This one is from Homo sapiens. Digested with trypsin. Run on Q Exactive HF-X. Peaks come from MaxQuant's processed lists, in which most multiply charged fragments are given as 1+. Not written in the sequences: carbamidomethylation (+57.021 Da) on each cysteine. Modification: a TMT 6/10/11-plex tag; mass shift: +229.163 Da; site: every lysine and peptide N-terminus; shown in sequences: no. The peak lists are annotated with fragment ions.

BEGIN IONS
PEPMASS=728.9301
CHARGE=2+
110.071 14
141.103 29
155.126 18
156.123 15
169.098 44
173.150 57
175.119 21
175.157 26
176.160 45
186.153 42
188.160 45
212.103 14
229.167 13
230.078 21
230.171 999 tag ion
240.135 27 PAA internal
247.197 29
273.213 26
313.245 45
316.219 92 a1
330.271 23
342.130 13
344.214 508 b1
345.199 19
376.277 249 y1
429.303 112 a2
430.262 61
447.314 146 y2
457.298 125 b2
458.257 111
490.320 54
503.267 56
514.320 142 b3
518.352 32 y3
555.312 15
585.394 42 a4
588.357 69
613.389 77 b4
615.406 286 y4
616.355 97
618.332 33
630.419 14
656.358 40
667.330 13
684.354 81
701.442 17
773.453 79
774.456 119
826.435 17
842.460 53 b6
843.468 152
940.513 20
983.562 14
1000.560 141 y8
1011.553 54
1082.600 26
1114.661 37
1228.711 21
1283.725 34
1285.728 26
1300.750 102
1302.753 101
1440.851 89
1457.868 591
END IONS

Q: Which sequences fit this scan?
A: NIGVDNPAAK - confident, 99%

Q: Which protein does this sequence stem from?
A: T-complex protein 1 subunit beta (CCT2, P78371), residues 73 to 82.